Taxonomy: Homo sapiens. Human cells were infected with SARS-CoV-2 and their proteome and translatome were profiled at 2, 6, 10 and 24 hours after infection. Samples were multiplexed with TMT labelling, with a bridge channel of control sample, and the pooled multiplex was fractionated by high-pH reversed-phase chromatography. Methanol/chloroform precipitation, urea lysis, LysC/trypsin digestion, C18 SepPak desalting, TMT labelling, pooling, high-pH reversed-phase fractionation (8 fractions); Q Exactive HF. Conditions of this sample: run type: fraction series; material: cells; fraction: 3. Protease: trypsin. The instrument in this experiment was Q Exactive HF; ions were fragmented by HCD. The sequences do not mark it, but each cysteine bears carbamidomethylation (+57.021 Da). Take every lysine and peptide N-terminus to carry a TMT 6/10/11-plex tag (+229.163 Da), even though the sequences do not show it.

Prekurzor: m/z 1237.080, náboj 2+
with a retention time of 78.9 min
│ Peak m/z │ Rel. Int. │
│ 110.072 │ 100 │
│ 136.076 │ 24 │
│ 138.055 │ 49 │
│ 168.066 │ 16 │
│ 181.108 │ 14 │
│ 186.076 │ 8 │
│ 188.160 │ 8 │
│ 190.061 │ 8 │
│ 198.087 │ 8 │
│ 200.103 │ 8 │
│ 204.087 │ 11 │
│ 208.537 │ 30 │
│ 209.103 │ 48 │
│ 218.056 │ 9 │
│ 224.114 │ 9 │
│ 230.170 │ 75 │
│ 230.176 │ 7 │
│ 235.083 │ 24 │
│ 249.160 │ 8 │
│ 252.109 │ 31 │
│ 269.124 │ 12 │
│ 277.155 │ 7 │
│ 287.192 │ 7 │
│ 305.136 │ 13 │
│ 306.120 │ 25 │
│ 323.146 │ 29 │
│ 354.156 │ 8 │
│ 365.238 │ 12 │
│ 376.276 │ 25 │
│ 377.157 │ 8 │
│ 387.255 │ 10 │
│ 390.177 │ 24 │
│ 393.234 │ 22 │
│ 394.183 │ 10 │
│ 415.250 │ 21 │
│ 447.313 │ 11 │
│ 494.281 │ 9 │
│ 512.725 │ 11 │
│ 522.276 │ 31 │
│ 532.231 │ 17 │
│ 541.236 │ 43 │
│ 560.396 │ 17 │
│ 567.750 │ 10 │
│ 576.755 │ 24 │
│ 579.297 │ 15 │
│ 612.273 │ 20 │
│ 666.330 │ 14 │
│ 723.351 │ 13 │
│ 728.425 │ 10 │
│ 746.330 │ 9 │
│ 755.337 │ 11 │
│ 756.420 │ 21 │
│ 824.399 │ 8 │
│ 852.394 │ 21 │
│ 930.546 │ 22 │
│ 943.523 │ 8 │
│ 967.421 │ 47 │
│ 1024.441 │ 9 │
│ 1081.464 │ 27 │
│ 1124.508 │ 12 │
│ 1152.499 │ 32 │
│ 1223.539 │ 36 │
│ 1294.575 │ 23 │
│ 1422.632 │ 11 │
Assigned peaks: 390.177 y3 +HAY, 393.234 b1 +Y, 522.276 b2 +E, 579.297 b3 +G, 666.330 b4 +S, 723.351 b5 +G, 852.394 b6 +E, 967.421 b7 +D, 1024.441 b8 +G, 1081.464 b9 +G, 1152.499 b10 +A, 1223.539 b11 +A, 1294.575 b12 +A, 1422.632 b13 +Q, 365.238 a1, 494.281 a2, 824.399 a6, 1124.508 a10, 200.103 internal GAA, 323.146 internal ANH, 394.183 internal ANHA, 110.072 imm(H), 136.076 imm(Y), 230.170 intact tag
Best match: YEGSGEDGGAAAQSLYIANHAY
Posterior probability: 99%
Modifications: only the fixed ones
Formula: C105[13C]4H158N27[15N]O38
Theoretical neutral mass: 2472.1396 Da
Explained intensity: 48%
Source protein: Fructose-bisphosphate aldolase C (ALDOC, P09972)
Location: 343-364
Precursor neutral mass: 2472.145 Da